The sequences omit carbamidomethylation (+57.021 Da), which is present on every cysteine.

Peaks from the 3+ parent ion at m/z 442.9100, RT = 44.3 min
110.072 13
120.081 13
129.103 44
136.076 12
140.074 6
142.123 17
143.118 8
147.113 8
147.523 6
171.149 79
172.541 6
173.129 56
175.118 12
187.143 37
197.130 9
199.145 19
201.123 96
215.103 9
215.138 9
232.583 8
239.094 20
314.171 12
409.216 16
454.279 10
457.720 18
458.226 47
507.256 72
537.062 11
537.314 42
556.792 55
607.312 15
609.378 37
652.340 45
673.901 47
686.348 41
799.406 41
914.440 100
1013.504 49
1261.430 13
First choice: LTVVDFDKFSR (high, 90%)
Mods: none; Theoretical neutral mass: 1325.6980 Da; Precursor error: +7.7 ppm; Explained intensity: 69%; Bond coverage: 9 of 10; Protein match: Synaptotagmin-17 (SYT17, Q9BSW7); Residues whose order the peaks leave open: F9-S10
Ion assignments:
120.081,F immonium
171.149,internal VV-CO
173.129,internal TV-CO
175.118,y1
187.143,a2
197.130,b2-H2O
199.145,internal VV
201.123,internal TV
215.103,internal VD
215.138,b2
314.171,internal VVD
409.216,y3
457.720,y7++
507.256,y8++
537.314,y4
556.792,y9++
607.312,y10++
652.340,y5
799.406,y6
914.440,y7
1013.504,y8

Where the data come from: Source organism: Homo sapiens. Ion dissociation was performed by HCD.